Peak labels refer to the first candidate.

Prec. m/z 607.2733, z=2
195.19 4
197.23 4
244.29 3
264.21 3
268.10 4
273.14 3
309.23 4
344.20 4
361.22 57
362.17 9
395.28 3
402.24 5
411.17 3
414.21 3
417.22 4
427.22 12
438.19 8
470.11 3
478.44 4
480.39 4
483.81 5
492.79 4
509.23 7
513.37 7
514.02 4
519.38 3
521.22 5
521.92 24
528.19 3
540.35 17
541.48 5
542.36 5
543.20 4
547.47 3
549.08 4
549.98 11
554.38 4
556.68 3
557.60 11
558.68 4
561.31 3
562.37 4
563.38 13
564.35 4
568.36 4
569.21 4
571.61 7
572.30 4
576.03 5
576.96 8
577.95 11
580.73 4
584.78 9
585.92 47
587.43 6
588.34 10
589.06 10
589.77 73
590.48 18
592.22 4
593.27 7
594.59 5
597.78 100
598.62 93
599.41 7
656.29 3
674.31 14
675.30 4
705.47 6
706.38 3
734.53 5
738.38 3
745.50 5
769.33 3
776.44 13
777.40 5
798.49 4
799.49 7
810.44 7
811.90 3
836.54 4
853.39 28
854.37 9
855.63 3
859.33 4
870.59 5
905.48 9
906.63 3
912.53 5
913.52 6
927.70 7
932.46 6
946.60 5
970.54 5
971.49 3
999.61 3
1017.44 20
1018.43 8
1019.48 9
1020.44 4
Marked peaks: y2 361.22, y6 705.47, y7 776.44, y8 905.48, y9^2 521.92, y10^2 557.60, b3 309.23, b4 438.19, b5 509.23, b8 738.38, b9 853.39, b9^2 427.22, precursor-H2O^2 597.78, y2 M+1 362.17, y6 M+1 706.38, y7 M+1 777.40, b9 M+1 854.37, y8 M+1 906.63
Candidates, best first:
#1 (carb)-GAHEATGADWR | low, 55%

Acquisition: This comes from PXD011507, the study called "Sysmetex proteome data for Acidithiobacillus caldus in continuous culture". Taxonomy: Acidithiobacillus caldus. Protein cleavage by trypsin. The instrument was LTQ Orbitrap Elite, and the fragmentation method was CID. Expect fragment mass errors of up to 0.5 m/z.